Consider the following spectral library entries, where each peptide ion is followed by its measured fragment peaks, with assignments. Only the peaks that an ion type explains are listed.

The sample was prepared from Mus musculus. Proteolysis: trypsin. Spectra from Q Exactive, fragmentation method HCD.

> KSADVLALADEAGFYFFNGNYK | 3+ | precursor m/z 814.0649
136.075	47	immonium Y
245.075	31	DE internal
300.152	35	LAD internal
387.152	26	ADEA internal
481.242	28	y4
614.339	31	b6
685.387	54	b7
742.348	32	y6
798.467	53	b8
869.518	27	b9
889.429	100	y7
1052.479	54	y8
1113.568	34	b11
1241.633	35	b13
1256.575	58	y10
Conf.: confident, 99%